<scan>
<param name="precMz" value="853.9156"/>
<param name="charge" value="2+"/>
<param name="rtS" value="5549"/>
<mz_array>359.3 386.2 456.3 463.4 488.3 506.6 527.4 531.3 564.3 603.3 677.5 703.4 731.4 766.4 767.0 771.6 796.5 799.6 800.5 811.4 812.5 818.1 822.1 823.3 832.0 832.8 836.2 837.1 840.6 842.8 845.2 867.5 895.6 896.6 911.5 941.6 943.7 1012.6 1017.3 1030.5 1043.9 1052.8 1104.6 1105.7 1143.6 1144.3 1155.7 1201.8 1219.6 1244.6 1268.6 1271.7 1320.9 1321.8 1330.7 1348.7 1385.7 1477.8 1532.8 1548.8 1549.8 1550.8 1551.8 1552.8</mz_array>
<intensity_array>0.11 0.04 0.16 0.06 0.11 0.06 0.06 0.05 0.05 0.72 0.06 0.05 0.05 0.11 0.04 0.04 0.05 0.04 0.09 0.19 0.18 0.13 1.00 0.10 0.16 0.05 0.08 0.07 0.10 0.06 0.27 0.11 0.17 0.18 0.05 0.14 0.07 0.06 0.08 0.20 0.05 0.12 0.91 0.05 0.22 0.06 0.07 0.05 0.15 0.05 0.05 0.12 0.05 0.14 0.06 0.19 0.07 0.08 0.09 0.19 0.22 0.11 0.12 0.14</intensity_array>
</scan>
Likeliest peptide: [+229.1629]-EEDYTYIQNFR (0.99)
Formula: C74[13C]4H112N17[15N]O25 | Theoretical neutral mass: 1705.8151 Da | From protein: Type II inositol 1,4,5-trisphosphate 5-phosphatase (INPP5B, P32019) | Taxon: Homo sapiens
Interpreted peaks:
- 564.3: y4
- 677.5: y5
- 840.6: y6
- 941.6: y7
- 1104.6: y8
- 1219.6: y9
- 1348.7: y10
- 359.3: b1
- 488.3: b2
- 603.3: b3
- 766.4: b4
- 867.5: b5
- 1030.5: b6
- 1143.6: b7
- 1271.7: b8
- 1385.7: b9
- 1532.8: b10
- 1201.8: y9-H2O
- 1330.7: y10-H2O
- 1012.6: b6-H2O
- 845.2: precursor-H2O++
- 1105.7: y8 M+1

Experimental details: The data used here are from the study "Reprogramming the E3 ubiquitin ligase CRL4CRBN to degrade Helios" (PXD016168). The sample under study is from Homo sapiens. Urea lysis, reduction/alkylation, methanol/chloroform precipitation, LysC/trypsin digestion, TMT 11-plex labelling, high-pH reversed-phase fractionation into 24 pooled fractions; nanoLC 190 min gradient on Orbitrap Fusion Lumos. Sample details: run type: fraction series; strain: Jurkat; material: cells; health: T-cell acute lymphoblastic leukemia cell line; time: 4 hours; tmt channels: vehicle (DMSO) x3, ALV1 1 µM, ALV2 1 µM; fraction: 12. Enzyme used for proteolysis: trypsin. Fragmentation: CID; instrument: Orbitrap Fusion Lumos. The fragment scans are low resolution (about ±0.5 m/z).